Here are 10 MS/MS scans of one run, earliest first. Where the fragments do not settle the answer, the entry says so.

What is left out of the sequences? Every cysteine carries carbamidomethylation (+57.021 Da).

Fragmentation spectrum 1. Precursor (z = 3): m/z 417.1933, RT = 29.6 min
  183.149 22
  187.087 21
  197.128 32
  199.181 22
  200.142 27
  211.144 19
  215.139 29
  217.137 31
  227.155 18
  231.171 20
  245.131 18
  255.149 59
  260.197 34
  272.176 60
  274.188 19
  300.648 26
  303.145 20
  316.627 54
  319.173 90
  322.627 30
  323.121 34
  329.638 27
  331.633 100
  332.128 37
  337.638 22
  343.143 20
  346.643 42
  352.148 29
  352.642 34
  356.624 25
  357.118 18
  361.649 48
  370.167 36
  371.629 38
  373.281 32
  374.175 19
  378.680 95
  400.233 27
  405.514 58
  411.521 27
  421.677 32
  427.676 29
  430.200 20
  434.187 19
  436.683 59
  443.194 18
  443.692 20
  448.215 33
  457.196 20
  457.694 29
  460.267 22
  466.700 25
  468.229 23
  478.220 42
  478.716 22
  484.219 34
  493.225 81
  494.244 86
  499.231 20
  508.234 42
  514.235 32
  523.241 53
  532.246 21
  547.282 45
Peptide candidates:
* WILDHVEGSR with a calcium ion in place of two protons (+37.947 Da) (unlocalised) (uncertain)
Measured neutral mass: 1248.558 Da
Peak annotations:
  183.149 22 "?"
  187.087 21 "?"
  197.128 32 "?"
  199.181 22 "?"
  200.142 27 "?"
  211.144 19 "?"
  215.139 29 "?"
  217.137 31 "?"
  227.155 18 "?"
  231.171 20 "?"
  245.131 18 "?"
  255.149 59 "?"
  260.197 34 "?"
  272.176 60 "a2+"
  274.188 19 "?"
  300.648 26 "?"
  303.145 20 "?"
  316.627 54 "?"
  319.173 90 "y3+"
  322.627 30 "?"
  323.121 34 "?"
  329.638 27 "?"
  331.633 100 "?"
  332.128 37 "?"
  337.638 22 "?"
  343.143 20 "b5-H2O++"
  346.643 42 "?"
  352.148 29 "b5++"
  352.642 34 "?"
  356.624 25 "?"
  357.118 18 "?"
  361.649 48 "?"
  370.167 36 "?"
  371.629 38 "?"
  373.281 32 "?"
  374.175 19 "?"
  378.680 95 "?"
  400.233 27 "?"
  405.514 58 "?"
  411.521 27 "precursor-NH3+++"
  421.677 32 "?"
  427.676 29 "?"
  430.200 20 "y4-H2O+"
  434.187 19 "?"
  436.683 59 "?"
  443.194 18 "?"
  443.692 20 "?"
  448.215 33 "y4+"
  457.196 20 "b7-H2O++"
  457.694 29 "?"
  460.267 22 "?"
  466.700 25 "y8-H2O++"
  468.229 23 "?"
  478.220 42 "?"
  478.716 22 "?"
  484.219 34 "?"
  493.225 81 "?"
  494.244 86 "?"
  499.231 20 "?"
  508.234 42 "?"
  514.235 32 "?"
  523.241 53 "y9-H2O++"
  532.246 21 "y9++"
  547.282 45 "y5+"

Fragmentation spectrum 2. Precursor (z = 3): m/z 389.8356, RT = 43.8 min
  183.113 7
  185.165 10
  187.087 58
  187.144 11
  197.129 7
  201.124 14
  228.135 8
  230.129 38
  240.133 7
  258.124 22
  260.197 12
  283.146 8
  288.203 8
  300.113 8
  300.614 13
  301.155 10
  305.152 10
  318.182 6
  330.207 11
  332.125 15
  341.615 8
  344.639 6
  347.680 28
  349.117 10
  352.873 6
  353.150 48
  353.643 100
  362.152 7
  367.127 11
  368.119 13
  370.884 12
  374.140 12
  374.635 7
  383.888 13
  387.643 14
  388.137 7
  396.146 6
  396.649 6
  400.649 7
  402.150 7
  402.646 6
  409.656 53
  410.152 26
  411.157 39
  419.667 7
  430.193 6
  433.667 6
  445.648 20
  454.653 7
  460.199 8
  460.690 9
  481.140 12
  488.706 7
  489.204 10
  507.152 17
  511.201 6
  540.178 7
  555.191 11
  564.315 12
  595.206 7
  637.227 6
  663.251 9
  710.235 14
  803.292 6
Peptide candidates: unknown
Measured neutral mass: 1166.485 Da

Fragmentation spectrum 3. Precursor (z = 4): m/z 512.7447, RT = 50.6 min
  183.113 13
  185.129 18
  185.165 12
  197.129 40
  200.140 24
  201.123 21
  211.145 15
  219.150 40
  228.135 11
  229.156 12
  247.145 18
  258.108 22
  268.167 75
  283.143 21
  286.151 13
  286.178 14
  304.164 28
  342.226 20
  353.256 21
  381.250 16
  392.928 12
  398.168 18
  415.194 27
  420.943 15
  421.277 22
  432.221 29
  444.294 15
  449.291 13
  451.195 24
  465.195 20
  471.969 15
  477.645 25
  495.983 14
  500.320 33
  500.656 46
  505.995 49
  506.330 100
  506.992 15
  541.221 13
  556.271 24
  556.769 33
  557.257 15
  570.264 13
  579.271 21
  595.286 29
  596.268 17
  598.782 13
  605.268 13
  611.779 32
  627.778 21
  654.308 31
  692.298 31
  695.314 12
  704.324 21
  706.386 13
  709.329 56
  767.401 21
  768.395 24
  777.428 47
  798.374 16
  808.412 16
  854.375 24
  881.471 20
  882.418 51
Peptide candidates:
* AKPGQDFFPLTVNYQER plus a calcium ion in place of two protons (+37.947 Da), site not determined (uncertain)
Measured neutral mass: 2046.950 Da
Peak annotations:
  183.113 13 "b2-NH3+"
  185.129 18 "?"
  185.165 12 "?"
  197.129 40 "?"
  200.140 24 "b2+"
  201.123 21 "?"
  211.145 15 "?"
  219.150 40 "?"
  228.135 11 "?"
  229.156 12 "?"
  247.145 18 "?"
  258.108 22 "?"
  268.167 75 "?"
  283.143 21 "?"
  286.151 13 "y2-H2O+"
  286.178 14 "?"
  304.164 28 "y2+"
  342.226 20 "?"
  353.256 21 "?"
  381.250 16 "?"
  392.928 12 "?"
  398.168 18 "?"
  415.194 27 "y3-NH3+"
  420.943 15 "?"
  421.277 22 "?"
  432.221 29 "y3+"
  444.294 15 "?"
  449.291 13 "?"
  451.195 24 "?"
  465.195 20 "b8++"
  471.969 15 "?"
  477.645 25 "?"
  495.983 14 "?"
  500.320 33 "?"
  500.656 46 "?"
  505.995 49 "?"
  506.330 100 "?"
  506.992 15 "?"
  541.221 13 "?"
  556.271 24 "?"
  556.769 33 "?"
  557.257 15 "?"
  570.264 13 "b10++"
  579.271 21 "?"
  595.286 29 "y4+"
  596.268 17 "?"
  598.782 13 "?"
  605.268 13 "?"
  611.779 32 "b11-H2O++"
  627.778 21 "?"
  654.308 31 "?"
  692.298 31 "y5-NH3+"
  695.314 12 "?"
  704.324 21 "?"
  706.386 13 "?"
  709.329 56 "y5+"
  767.401 21 "?"
  768.395 24 "?"
  777.428 47 "?"
  798.374 16 "?"
  808.412 16 "?"
  854.375 24 "?"
  881.471 20 "?"
  882.418 51 "?"

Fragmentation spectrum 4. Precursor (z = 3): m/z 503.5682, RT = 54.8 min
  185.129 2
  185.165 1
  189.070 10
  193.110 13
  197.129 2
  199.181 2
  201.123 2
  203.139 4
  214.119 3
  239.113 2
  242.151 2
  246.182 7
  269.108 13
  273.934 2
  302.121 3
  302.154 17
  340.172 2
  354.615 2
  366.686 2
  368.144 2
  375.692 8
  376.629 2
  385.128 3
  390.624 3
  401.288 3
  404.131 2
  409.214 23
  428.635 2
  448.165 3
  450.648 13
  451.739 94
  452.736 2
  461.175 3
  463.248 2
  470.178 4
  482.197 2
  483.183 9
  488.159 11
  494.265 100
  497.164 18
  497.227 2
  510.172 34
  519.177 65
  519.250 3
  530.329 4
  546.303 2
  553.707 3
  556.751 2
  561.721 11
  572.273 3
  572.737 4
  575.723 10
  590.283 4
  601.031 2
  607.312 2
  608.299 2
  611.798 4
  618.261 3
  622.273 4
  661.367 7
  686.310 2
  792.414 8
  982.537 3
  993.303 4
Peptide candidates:
* HMGWTEAADLIVK and a calcium ion in place of two protons (+37.947 Da), position not fixed by the fragments (probable)
Measured neutral mass: 1507.683 Da
Peak annotations:
  185.129 2 "?"
  185.165 1 "?"
  189.070 10 "?"
  193.110 13 "?"
  197.129 2 "?"
  199.181 2 "?"
  201.123 2 "?"
  203.139 4 "?"
  214.119 3 "?"
  239.113 2 "?"
  242.151 2 "?"
  246.182 7 "y2+"
  269.108 13 "b2+"
  273.934 2 "?"
  302.121 3 "?"
  302.154 17 "?"
  340.172 2 "?"
  354.615 2 "?"
  366.686 2 "?"
  368.144 2 "?"
  375.692 8 "?"
  376.629 2 "?"
  385.128 3 "?"
  390.624 3 "b6++"
  401.288 3 "?"
  404.131 2 "?"
  409.214 23 "?"
  428.635 2 "?"
  448.165 3 "?"
  450.648 13 "?"
  451.739 94 "?"
  452.736 2 "?"
  461.175 3 "?"
  463.248 2 "?"
  470.178 4 "?"
  482.197 2 "?"
  483.183 9 "?"
  488.159 11 "?"
  494.265 100 "?"
  497.164 18 "?"
  497.227 2 "?"
  510.172 34 "b9-H2O++"
  519.177 65 "b9++"
  519.250 3 "?"
  530.329 4 "?"
  546.303 2 "?"
  553.707 3 "?"
  556.751 2 "?"
  561.721 11 "?"
  572.273 3 "?"
  572.737 4 "?"
  575.723 10 "b10++"
  590.283 4 "?"
  601.031 2 "?"
  607.312 2 "?"
  608.299 2 "?"
  611.798 4 "y11-H2O++"
  618.261 3 "?"
  622.273 4 "?"
  661.367 7 "?"
  686.310 2 "y12++"
  792.414 8 "?"
  982.537 3 "?"
  993.303 4 "?"

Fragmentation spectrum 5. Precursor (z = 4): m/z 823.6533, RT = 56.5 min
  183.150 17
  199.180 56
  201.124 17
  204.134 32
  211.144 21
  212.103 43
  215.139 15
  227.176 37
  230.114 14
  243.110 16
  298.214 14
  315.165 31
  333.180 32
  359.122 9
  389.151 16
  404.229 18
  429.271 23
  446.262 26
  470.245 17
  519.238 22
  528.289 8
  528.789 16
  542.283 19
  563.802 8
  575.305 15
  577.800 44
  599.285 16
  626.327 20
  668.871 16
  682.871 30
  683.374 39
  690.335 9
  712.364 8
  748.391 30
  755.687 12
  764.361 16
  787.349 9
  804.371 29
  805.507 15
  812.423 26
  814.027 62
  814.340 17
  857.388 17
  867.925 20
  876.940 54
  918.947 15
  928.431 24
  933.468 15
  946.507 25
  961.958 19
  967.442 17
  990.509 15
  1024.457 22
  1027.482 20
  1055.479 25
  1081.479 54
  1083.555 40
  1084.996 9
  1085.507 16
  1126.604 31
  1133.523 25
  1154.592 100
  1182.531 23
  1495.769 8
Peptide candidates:
* LLAYVDRDHAPLM(+15.99)QEINQSGGYNDEIEGK (probable)
Mods: oxidation on M13; Explained intensity: 52%; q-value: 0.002; Measured neutral mass: 3290.584 Da
Peak annotations:
  183.150 17 "PL-CO internal"
  199.180 56 "a2+"
  201.124 17 "?"
  204.134 32 "y2+"
  211.144 21 "PL internal"
  212.103 43 "?"
  215.139 15 "?"
  227.176 37 "b2+"
  230.114 14 "?"
  243.110 16 "NQ internal"
  298.214 14 "b3+"
  315.165 31 "y3-H2O+"
  333.180 32 "y3+"
  359.122 9 "NDE internal"
  389.151 16 "?"
  404.229 18 "?"
  429.271 23 "?"
  446.262 26 "y4+"
  470.245 17 "?"
  519.238 22 "?"
  528.289 8 "?"
  528.789 16 "?"
  542.283 19 "b9++"
  563.802 8 "?"
  575.305 15 "y5+"
  577.800 44 "b10++"
  599.285 16 "?"
  626.327 20 "b11++"
  668.871 16 "?"
  682.871 30 "b12++"
  683.374 39 "b12++ M+1"
  690.335 9 "y6+"
  712.364 8 "?"
  748.391 30 "?"
  755.687 12 "?"
  764.361 16 "?"
  787.349 9 "y7-NH3+"
  804.371 29 "y7+"
  805.507 15 "?"
  812.423 26 "?"
  814.027 62 "?"
  814.340 17 "?"
  857.388 17 "?"
  867.925 20 "?"
  876.940 54 "?"
  918.947 15 "?"
  928.431 24 "?"
  933.468 15 "?"
  946.507 25 "b8+"
  961.958 19 "?"
  967.442 17 "y8+"
  990.509 15 "?"
  1024.457 22 "y9+"
  1027.482 20 "?"
  1055.479 25 "?"
  1081.479 54 "y10+"
  1083.555 40 "b9+"
  1084.996 9 "?"
  1085.507 16 "?"
  1126.604 31 "a10+"
  1133.523 25 "?"
  1154.592 100 "b10+"
  1182.531 23 "?"
  1495.769 8 "?"

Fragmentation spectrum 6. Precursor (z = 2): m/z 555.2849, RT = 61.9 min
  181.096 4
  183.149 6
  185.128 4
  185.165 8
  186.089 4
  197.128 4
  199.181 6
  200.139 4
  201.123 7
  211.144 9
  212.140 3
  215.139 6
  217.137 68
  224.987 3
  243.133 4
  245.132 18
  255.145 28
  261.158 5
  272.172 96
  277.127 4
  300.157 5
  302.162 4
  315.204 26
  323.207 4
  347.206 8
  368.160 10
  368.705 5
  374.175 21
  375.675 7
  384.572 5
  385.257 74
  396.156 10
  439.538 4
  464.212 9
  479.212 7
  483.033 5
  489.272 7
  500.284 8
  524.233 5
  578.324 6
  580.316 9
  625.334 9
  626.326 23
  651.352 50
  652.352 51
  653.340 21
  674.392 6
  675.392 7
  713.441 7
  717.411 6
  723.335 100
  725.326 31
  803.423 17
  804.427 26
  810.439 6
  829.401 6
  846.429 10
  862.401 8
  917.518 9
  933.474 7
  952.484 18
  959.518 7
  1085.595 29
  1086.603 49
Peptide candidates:
* MLEVLDIPR, carrying an aluminium ion in place of three protons (+23.958 Da) at an undetermined site (probable)
Measured neutral mass: 1108.555 Da
Peak annotations:
  181.096 4 "?"
  183.149 6 "?"
  185.128 4 "?"
  185.165 8 "?"
  186.089 4 "?"
  197.128 4 "?"
  199.181 6 "?"
  200.139 4 "?"
  201.123 7 "?"
  211.144 9 "?"
  212.140 3 "?"
  215.139 6 "?"
  217.137 68 "a2+"
  224.987 3 "?"
  243.133 4 "?"
  245.132 18 "b2+"
  255.145 28 "y2-NH3+"
  261.158 5 "?"
  272.172 96 "y2+"
  277.127 4 "?"
  300.157 5 "?"
  302.162 4 "?"
  315.204 26 "?"
  323.207 4 "?"
  347.206 8 "?"
  368.160 10 "?"
  368.705 5 "y6++"
  374.175 21 "b3+"
  375.675 7 "?"
  384.572 5 "?"
  385.257 74 "y3+"
  396.156 10 "?"
  439.538 4 "?"
  464.212 9 "?"
  479.212 7 "?"
  483.033 5 "?"
  489.272 7 "?"
  500.284 8 "?"
  524.233 5 "?"
  578.324 6 "?"
  580.316 9 "?"
  625.334 9 "?"
  626.326 23 "?"
  651.352 50 "?"
  652.352 51 "?"
  653.340 21 "?"
  674.392 6 "?"
  675.392 7 "?"
  713.441 7 "?"
  717.411 6 "?"
  723.335 100 "?"
  725.326 31 "?"
  803.423 17 "?"
  804.427 26 "?"
  810.439 6 "?"
  829.401 6 "?"
  846.429 10 "?"
  862.401 8 "?"
  917.518 9 "?"
  933.474 7 "?"
  952.484 18 "?"
  959.518 7 "?"
  1085.595 29 "?"
  1086.603 49 "?"

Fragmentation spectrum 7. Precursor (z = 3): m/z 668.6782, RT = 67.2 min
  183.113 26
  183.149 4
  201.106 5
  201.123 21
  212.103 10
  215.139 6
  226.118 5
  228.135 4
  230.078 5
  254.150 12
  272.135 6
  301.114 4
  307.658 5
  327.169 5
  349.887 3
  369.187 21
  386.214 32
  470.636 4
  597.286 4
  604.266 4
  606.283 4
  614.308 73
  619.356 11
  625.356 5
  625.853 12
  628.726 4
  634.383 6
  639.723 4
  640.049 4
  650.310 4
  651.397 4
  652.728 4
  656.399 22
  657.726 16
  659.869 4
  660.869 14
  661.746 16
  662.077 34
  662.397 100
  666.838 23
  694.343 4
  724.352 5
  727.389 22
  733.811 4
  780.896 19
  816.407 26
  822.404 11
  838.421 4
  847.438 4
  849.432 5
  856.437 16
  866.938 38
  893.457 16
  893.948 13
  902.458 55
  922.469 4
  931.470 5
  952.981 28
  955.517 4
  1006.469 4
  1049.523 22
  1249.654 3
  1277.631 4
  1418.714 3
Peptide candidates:
* VTATAIDQVQVELPMPNR with a sodium ion in place of a proton (+21.982 Da); the site is not settled (probable)
Measured neutral mass: 2003.013 Da
Peak annotations:
  183.113 26 "b2-H2O+"
  183.149 4 "?"
  201.106 5 "?"
  201.123 21 "b2+"
  212.103 10 "PN internal"
  215.139 6 "?"
  226.118 5 "?"
  228.135 4 "QV internal"
  230.078 5 "?"
  254.150 12 "b3-H2O+"
  272.135 6 "y2-NH3+"
  301.114 4 "?"
  307.658 5 "y5++"
  327.169 5 "?"
  349.887 3 "?"
  369.187 21 "y3-NH3+"
  386.214 32 "y3+"
  470.636 4 "?"
  597.286 4 "y5-NH3+"
  604.266 4 "?"
  606.283 4 "?"
  614.308 73 "y5+"
  619.356 11 "?"
  625.356 5 "?"
  625.853 12 "?"
  628.726 4 "?"
  634.383 6 "?"
  639.723 4 "?"
  640.049 4 "?"
  650.310 4 "?"
  651.397 4 "?"
  652.728 4 "?"
  656.399 22 "?"
  657.726 16 "?"
  659.869 4 "?"
  660.869 14 "?"
  661.746 16 "?"
  662.077 34 "?"
  662.397 100 "?"
  666.838 23 "?"
  694.343 4 "b7+"
  724.352 5 "y12++"
  727.389 22 "y6+"
  733.811 4 "?"
  780.896 19 "y13++"
  816.407 26 "y14++"
  822.404 11 "b8+"
  838.421 4 "y7-H2O+"
  847.438 4 "?"
  849.432 5 "?"
  856.437 16 "y7+"
  866.938 38 "y15++"
  893.457 16 "y16-H2O++"
  893.948 13 "y16-NH3++"
  902.458 55 "y16++"
  922.469 4 "?"
  931.470 5 "?"
  952.981 28 "y17++"
  955.517 4 "?"
  1006.469 4 "?"
  1049.523 22 "b10+"
  1249.654 3 "?"
  1277.631 4 "b12+"
  1418.714 3 "?"

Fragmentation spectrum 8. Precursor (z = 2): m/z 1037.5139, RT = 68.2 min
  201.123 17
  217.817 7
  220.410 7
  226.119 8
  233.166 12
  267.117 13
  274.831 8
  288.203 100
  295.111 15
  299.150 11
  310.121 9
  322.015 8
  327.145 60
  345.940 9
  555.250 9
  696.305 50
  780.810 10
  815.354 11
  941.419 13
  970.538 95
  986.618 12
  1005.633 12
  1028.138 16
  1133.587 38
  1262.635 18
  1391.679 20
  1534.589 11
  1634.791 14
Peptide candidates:
* (+26.02)-NWIDKEEYPQSAAIDLR (favoured)
Measured neutral mass: 2073.013 Da
Peak annotations:
  201.123 17 "?"
  217.817 7 "?"
  220.410 7 "?"
  226.119 8 "PQ internal"
  233.166 12 "?"
  267.117 13 "?"
  274.831 8 "?"
  288.203 100 "y2+"
  295.111 15 "?"
  299.150 11 "a2+"
  310.121 9 "b2-NH3+"
  322.015 8 "?"
  327.145 60 "b2+"
  345.940 9 "?"
  555.250 9 "b4+"
  696.305 50 "?"
  780.810 10 "?"
  815.354 11 "?"
  941.419 13 "b7+"
  970.538 95 "y9+"
  986.618 12 "?"
  1005.633 12 "?"
  1028.138 16 "?"
  1133.587 38 "y10+"
  1262.635 18 "y11+"
  1391.679 20 "y12+"
  1534.589 11 "?"
  1634.791 14 "y14+"

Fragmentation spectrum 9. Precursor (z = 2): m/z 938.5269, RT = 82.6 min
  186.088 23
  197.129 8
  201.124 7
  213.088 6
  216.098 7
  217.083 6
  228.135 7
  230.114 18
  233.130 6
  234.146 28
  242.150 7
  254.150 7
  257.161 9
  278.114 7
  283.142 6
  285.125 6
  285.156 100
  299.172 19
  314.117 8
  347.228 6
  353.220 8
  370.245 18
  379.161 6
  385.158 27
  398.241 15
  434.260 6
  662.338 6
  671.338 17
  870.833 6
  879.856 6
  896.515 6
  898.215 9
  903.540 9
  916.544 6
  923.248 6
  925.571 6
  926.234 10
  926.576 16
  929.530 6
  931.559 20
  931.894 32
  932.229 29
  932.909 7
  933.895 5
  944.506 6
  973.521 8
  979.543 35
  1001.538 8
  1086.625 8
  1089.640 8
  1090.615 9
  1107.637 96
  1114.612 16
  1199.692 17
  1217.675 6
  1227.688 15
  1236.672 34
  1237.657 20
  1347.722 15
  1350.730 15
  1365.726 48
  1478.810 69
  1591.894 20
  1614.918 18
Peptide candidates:
* VGQILEEPLLINTSLSK with a sodium ion in place of a proton (+21.982 Da); the site is not settled (probable)
Measured neutral mass: 1875.039 Da
Peak annotations:
  186.088 23 "?"
  197.129 8 "?"
  201.124 7 "?"
  213.088 6 "?"
  216.098 7 "?"
  217.083 6 "?"
  228.135 7 "?"
  230.114 18 "?"
  233.130 6 "?"
  234.146 28 "y2+"
  242.150 7 "?"
  254.150 7 "?"
  257.161 9 "a3+"
  278.114 7 "?"
  283.142 6 "?"
  285.125 6 "?"
  285.156 100 "b3+"
  299.172 19 "GQI internal"
  314.117 8 "?"
  347.228 6 "y3+"
  353.220 8 "?"
  370.245 18 "a4+"
  379.161 6 "?"
  385.158 27 "?"
  398.241 15 "b4+"
  434.260 6 "y4+"
  662.338 6 "?"
  671.338 17 "?"
  870.833 6 "?"
  879.856 6 "?"
  896.515 6 "?"
  898.215 9 "?"
  903.540 9 "?"
  916.544 6 "?"
  923.248 6 "?"
  925.571 6 "?"
  926.234 10 "?"
  926.576 16 "?"
  929.530 6 "precursor-H2O++"
  931.559 20 "?"
  931.894 32 "?"
  932.229 29 "?"
  932.909 7 "?"
  933.895 5 "?"
  944.506 6 "?"
  973.521 8 "?"
  979.543 35 "?"
  1001.538 8 "b9+"
  1086.625 8 "a10+"
  1089.640 8 "?"
  1090.615 9 "?"
  1107.637 96 "?"
  1114.612 16 "b10+"
  1199.692 17 "?"
  1217.675 6 "?"
  1227.688 15 "b11+"
  1236.672 34 "y11+"
  1237.657 20 "?"
  1347.722 15 "y12-H2O+"
  1350.730 15 "?"
  1365.726 48 "y12+"
  1478.810 69 "y13+"
  1591.894 20 "y14+"
  1614.918 18 "?"

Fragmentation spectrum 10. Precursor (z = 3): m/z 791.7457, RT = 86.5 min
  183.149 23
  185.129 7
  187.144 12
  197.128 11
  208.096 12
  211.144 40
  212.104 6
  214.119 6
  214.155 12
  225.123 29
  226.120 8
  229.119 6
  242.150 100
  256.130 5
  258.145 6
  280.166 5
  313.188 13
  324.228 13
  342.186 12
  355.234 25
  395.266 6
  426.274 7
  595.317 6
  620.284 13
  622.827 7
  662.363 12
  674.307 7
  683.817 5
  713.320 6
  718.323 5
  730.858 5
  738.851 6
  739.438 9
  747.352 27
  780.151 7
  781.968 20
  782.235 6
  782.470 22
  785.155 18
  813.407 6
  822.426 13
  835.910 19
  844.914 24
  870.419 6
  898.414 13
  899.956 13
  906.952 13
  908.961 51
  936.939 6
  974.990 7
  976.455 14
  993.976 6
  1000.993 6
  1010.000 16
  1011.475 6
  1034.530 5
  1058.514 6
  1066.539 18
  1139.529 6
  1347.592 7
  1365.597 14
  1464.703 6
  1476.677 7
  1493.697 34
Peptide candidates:
* LQLAMPLLPQEVQQQGVSVEK, carrying a calcium ion in place of two protons (+37.947 Da) at an undetermined site (uncertain)
Measured neutral mass: 2372.215 Da
Peak annotations:
  183.149 23 "PL-CO internal"
  185.129 7 "LA internal"
  187.144 12 "?"
  197.128 11 "?"
  208.096 12 "?"
  211.144 40 "PL internal"
  212.104 6 "?"
  214.119 6 "?"
  214.155 12 "a2+"
  225.123 29 "b2-NH3+"
  226.120 8 "PQ internal"
  229.119 6 "VE internal"
  242.150 100 "b2+"
  256.130 5 "?"
  258.145 6 "y2-H2O+"
  280.166 5 "?"
  313.188 13 "QLA internal"
  324.228 13 "PLL internal"
  342.186 12 "MPL internal"
  355.234 25 "b3+"
  395.266 6 "?"
  426.274 7 "b4+"
  595.317 6 "?"
  620.284 13 "?"
  622.827 7 "?"
  662.363 12 "?"
  674.307 7 "?"
  683.817 5 "?"
  713.320 6 "?"
  718.323 5 "?"
  730.858 5 "?"
  738.851 6 "?"
  739.438 9 "?"
  747.352 27 "y13++"
  780.151 7 "?"
  781.968 20 "?"
  782.235 6 "?"
  782.470 22 "?"
  785.155 18 "?"
  813.407 6 "?"
  822.426 13 "?"
  835.910 19 "?"
  844.914 24 "?"
  870.419 6 "?"
  898.414 13 "?"
  899.956 13 "y16-H2O++"
  906.952 13 "?"
  908.961 51 "y16++"
  936.939 6 "?"
  974.990 7 "?"
  976.455 14 "?"
  993.976 6 "?"
  1000.993 6 "y18-H2O++"
  1010.000 16 "y18++"
  1011.475 6 "?"
  1034.530 5 "?"
  1058.514 6 "?"
  1066.539 18 "y19++"
  1139.529 6 "?"
  1347.592 7 "?"
  1365.597 14 "?"
  1464.703 6 "?"
  1476.677 7 "y13-NH3+"
  1493.697 34 "y13+"

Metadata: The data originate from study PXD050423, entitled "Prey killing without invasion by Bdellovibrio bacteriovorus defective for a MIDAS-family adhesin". Proteomics of empty E. coli prey bdelloplasts left after predation by a Bdellovibrio bacteriovorus mutant lacking the MIDAS adhesin gene bd0875. The aim was to show that predator proteins secreted during failed invasion remain in the dead prey. A single enriched sample was analysed. Experimental condition: organism: Escherichia coli prey with Bdellovibrio bacteriovorus predator; strain: B. bacteriovorus HD100 Δbd0875 on E. coli S17-1; material: empty bdelloplasts enriched by Percoll gradient; genotype: predator deletion of bd0875 (MIDAS adhesin). Proteins were cut into peptides with trypsin. Acquired on Q Exactive with HCD.